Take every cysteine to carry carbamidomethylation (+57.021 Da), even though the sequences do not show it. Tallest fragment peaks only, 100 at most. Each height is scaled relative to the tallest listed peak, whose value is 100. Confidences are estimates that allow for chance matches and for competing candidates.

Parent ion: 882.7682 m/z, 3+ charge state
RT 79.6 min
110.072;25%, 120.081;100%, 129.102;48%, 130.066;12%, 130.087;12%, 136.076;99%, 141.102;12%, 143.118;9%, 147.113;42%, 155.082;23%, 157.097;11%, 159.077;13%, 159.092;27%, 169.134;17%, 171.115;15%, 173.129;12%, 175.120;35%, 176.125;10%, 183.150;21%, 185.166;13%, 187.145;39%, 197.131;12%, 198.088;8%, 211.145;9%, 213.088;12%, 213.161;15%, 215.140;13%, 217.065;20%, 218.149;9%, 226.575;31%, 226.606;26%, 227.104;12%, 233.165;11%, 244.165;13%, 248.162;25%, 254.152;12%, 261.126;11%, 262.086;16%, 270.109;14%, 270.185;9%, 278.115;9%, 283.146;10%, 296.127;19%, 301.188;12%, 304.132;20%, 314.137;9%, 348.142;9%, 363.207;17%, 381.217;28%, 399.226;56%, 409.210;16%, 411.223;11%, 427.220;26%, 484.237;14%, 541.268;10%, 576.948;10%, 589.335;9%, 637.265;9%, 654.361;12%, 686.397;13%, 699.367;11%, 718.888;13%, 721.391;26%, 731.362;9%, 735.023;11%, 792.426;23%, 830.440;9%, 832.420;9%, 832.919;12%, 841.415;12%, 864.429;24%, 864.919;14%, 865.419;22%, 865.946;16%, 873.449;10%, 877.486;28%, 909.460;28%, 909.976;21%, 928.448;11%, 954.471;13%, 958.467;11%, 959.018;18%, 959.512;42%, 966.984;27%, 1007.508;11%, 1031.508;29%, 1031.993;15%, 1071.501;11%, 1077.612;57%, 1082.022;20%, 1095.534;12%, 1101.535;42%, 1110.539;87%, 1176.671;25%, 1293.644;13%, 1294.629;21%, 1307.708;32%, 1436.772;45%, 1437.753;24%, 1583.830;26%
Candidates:
#1 [Gln->pyro-Glu]-QTTIGTEDSFFEMVSIRPGGVYTK, firm, 99%
PTMs: cyclisation to pyroglutamate on the N-terminus; Calculated monoisotopic mass: 2645.2683 Da; Precursor error: +5.5 ppm; Share of listed intensity explained: 57%; Backbone bonds with an ion: 18 of 23; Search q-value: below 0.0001; Measured neutral mass: 2645.283 Da; Order not fixed by the main ion series: Q1-T2, S15-I16, P18-V21
Interpreted peaks:
120.081 → F immonium
129.102 → y1-H2O
130.087 → y1-NH3
136.076 → Y immonium
143.118 → IG-CO internal
147.113 → y1
155.082 → PG internal
157.097 → GV internal
159.077 → GT internal
171.115 → IG internal
187.145 → TI-CO internal
197.131 → TI-H2O internal
213.088 → b2
215.140 → TI internal
248.162 → y2
296.127 → b3-H2O
314.137 → b3
399.226 → a4
409.210 → b4-H2O
411.223 → y3
427.220 → b4
484.237 → b5
654.361 → y12²⁺
718.888 → y13²⁺
721.391 → y7
792.426 → y14²⁺
865.946 → y15²⁺
877.486 → y8
909.460 → y16²⁺
958.467 → y17-NH3²⁺
966.984 → y17²⁺
1031.508 → y18²⁺
1031.993 → b19-NH3²⁺
1077.612 → y10
1082.022 → y19²⁺
1101.535 → y20-H2O²⁺
1110.539 → y20²⁺
1176.671 → y11
1307.708 → y12
1436.772 → y13
1583.830 → y14

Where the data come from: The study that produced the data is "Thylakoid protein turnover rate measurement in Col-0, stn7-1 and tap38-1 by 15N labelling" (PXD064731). Sample source (organism): Arabidopsis thaliana. The study asks how state transitions affect thylakoid protein turnover in Arabidopsis. In vivo 15N labelling was used to measure turnover rates in wild type Col-0 and in stn7-1 and tap38-1 knockout mutants, which are locked in State I and State II respectively. Only two wild-type runs, at labelling time points T0 and T1, are present here. Experimental condition: strain: Col-0; genotype: wild type; treatment: 15N metabolic labelling. Proteins were cut into peptides with trypsin. Instrument: Orbitrap Exploris 240, HCD.